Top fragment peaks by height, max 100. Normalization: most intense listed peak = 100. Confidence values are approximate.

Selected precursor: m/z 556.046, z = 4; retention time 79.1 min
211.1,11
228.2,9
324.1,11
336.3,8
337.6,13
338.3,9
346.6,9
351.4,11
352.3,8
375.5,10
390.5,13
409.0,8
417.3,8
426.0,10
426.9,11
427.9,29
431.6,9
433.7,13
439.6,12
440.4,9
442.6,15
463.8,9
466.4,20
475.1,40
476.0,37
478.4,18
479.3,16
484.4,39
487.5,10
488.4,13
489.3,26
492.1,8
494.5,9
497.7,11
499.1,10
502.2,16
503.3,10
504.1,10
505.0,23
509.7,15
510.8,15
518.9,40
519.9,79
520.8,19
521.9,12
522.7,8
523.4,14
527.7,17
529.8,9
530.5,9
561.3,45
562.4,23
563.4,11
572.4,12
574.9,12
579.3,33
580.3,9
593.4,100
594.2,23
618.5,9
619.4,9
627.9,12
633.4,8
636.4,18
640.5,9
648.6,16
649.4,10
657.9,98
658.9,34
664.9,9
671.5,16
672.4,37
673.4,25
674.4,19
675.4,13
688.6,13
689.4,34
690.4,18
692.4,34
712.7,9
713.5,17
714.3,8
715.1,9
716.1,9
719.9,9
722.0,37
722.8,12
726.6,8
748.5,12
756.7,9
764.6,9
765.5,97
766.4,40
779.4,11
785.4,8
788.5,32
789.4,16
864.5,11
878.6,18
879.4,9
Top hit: HVIQTLSQEFALSQHPHSR(+6)
Probability: 0.99
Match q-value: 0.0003
Source protein: Protein VAC14 homolog (VAC14, Q08AM6)
Taxon: Homo sapiens
Observed mass: 2220.155 Da
Order taken from the database: H1-Q4, L12-H15, P16-R19
Fragment annotation: 593.4 is y10^2, 657.9 is y11^2, 765.5 is y13^2, 519.9 is y9^2, 561.3 is b5-H2O, 518.9 is b9^2, 484.4 is y8^2 or y4-H2O, 722.0 is y12^2, 692.4 is b6, 579.3 is b5, 478.4 is b4, 502.2 is y4, 627.9 is b11^2, 779.4 is b7, 580.3 is b5 13C

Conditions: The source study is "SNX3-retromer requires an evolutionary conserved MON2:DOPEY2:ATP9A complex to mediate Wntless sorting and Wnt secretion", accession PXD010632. Origin (species): Homo sapiens. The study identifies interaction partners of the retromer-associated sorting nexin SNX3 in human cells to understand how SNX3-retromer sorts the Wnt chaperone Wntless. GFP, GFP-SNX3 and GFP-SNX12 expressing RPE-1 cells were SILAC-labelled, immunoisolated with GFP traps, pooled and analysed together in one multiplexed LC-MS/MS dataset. Recorded for this sample: strain: RPE-1; material: cell lysate; extract: GFP nanotrap immunoprecipitation; silac channels: GFP (light), GFP-SNX3 (medium), GFP-SNX12 (heavy). Digest: trypsin. Spectra were recorded on LTQ Orbitrap Velos using CID fragmentation. Fragment m/z values are accurate only to about 0.5.